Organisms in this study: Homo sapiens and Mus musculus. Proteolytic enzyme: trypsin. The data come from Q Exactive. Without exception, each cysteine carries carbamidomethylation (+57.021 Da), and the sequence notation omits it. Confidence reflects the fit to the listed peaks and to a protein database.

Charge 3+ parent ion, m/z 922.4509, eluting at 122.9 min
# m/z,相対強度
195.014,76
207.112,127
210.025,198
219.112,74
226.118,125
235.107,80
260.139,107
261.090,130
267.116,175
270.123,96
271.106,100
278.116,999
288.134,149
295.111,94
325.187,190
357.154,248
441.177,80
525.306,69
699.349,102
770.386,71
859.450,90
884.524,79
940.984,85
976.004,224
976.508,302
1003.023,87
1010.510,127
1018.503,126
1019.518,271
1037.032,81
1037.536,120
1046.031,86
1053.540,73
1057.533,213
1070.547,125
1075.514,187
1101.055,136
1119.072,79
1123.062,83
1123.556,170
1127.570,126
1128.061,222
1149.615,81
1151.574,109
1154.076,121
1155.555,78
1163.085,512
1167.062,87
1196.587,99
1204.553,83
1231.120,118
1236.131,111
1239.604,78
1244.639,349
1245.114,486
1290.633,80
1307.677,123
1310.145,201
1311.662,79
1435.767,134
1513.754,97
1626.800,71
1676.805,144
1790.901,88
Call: WTSPQVIKETHKPLGDWSYAYMQ (highly likely)
Modified residues: none
Elemental formula: C128H185N31O36S
Calculated monoisotopic mass: 2764.3319 Da
Intensity explained: 51%
Bond coverage: 9 of 22
From protein: Delta-1-pyrroline-5-carboxylate dehydrogenase, mitochondrial (ALDH4A1, P30038)
Organism: Homo sapiens
Residues whose order the peaks leave open: W1-T2, S3-V6, I7-H11, P13-S18
What each peak is:
mz,ion
278.116,y2
441.177,y3
1239.604,y21²⁺
288.134,b2
699.349,b6
1307.677,b11
1435.767,b12
1046.031,b18²⁺
1127.570,b19²⁺
1163.085,b20²⁺
1244.639,b21²⁺
1310.145,b22²⁺
261.090,y2-NH3
1231.120,y21-NH3²⁺
270.123,b2-H2O
357.154,b3-H2O
1290.633,b11-NH3
1037.032,b18-H2O²⁺
1037.536,b18-NH3²⁺
1119.072,b19-NH3²⁺
1154.076,b20-H2O²⁺
260.139,a2
207.112,int YA-CO
226.118,int PQ
235.107,int YA
267.116,int YM-CO
295.111,int YM
325.187,int PQV